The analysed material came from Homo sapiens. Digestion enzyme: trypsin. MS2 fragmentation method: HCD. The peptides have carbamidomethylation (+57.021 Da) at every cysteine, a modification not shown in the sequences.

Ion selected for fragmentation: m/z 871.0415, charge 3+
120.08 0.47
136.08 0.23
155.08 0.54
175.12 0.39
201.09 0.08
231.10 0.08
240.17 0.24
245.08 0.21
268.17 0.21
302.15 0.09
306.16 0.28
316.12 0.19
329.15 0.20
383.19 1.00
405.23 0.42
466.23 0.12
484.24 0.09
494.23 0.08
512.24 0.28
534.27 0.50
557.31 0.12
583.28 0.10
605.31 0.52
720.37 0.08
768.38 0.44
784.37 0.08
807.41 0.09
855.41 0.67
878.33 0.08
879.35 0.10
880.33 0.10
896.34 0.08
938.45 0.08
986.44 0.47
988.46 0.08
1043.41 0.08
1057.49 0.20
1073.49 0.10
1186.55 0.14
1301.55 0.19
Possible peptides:
1. MMQEAM[Oxidation]SAFPGIDEAMSYAEVMR (confidence 0.50)
2. MM[Oxidation]QEAMSAFPGIDEAMSYAEVMR (confidence 0.25)
3. M[Oxidation]MQEAMSAFPGIDEAMSYAEVMR (confidence 0.20)
Source protein: ATPase GET3 (GET3, O43681)
Measured neutral mass: 2610.103 Da
Ion assignments for the first candidate:
120.08 0.47 = F immonium
136.08 0.23 = Y immonium
155.08 0.54 = PG internal
175.12 0.39 = y1+
201.09 0.08 = EA internal
231.10 0.08 = none
240.17 0.24 = none
245.08 0.21 = b2-H2O+
268.17 0.21 = PGI internal
302.15 0.09 = FPG internal
306.16 0.28 = y2+
316.12 0.19 = DEA internal
329.15 0.20 = QEA internal
383.19 1.00 = PGID internal
405.23 0.42 = y3+
466.23 0.12 = none
484.24 0.09 = none
494.23 0.08 = none
512.24 0.28 = PGIDE internal
534.27 0.50 = y4+
557.31 0.12 = none
583.28 0.10 = none
605.31 0.52 = y5+
720.37 0.08 = none
768.38 0.44 = y6+
784.37 0.08 = none
807.41 0.09 = none
855.41 0.67 = y7+
878.33 0.08 = b8-H2O+
879.35 0.10 = none
880.33 0.10 = none
896.34 0.08 = b8+
938.45 0.08 = none
986.44 0.47 = y8+
988.46 0.08 = none
1043.41 0.08 = b9+
1057.49 0.20 = y9+
1073.49 0.10 = none
1186.55 0.14 = none
1301.55 0.19 = y11+